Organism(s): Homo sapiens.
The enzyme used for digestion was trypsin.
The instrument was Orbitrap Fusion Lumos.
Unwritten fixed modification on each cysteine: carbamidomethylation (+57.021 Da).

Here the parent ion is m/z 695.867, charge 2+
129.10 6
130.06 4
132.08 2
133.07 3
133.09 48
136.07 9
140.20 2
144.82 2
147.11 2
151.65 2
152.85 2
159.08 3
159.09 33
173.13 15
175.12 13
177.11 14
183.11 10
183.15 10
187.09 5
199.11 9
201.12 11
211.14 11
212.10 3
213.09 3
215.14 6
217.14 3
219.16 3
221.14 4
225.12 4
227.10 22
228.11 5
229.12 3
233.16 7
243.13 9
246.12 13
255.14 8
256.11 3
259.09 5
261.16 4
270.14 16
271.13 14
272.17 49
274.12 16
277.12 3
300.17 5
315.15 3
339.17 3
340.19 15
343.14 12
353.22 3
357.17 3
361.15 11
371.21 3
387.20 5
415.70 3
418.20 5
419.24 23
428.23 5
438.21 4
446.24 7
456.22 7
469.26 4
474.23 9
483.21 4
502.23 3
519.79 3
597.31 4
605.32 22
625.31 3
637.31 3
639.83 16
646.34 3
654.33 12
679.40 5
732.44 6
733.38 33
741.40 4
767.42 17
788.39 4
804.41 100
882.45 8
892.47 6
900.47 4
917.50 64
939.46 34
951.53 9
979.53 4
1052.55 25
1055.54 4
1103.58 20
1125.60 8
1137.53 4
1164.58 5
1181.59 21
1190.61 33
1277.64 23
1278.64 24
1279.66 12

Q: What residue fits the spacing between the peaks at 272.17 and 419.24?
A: For a gap of 147.07, the match is phenylalanine (F), with residue mass 147.07.

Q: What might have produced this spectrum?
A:
#1 ISSWLAQWFPR, 0.99

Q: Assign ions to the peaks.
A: 159.09: immonium W, 173.13: a2, 175.12: y1, 183.11: b2-H2O, 201.12: b2, 246.12: internal-SW-CO, 255.14: y2-NH3, 256.11: internal-SW-H2O, 270.14: b3-H2O, 272.17: y2, 274.12: internal-SW, 300.17: internal-WL, 343.14: internal-SSW-H2O, 361.15: internal-SSW, 371.21: internal-WLA, 387.20: internal-SWL, 419.24: y3, 446.24: a4, 456.22: b4-H2O, 474.23: b4, 605.32: y4, 733.38: y5, 804.41: y6, 900.47: y7-NH3, 917.50: y7, 1103.58: y8, 1190.61: y9, 1277.64: y10, 1278.64: y10 isotope

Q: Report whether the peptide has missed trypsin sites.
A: Zero missed sites.

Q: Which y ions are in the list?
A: y1, y2, y3, y4, y5, y6, y7, y8, y9 and y10.

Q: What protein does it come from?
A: CDGSH iron-sulfur domain-containing protein 3, mitochondrial (CISD3, P0C7P0), residues 24 to 34.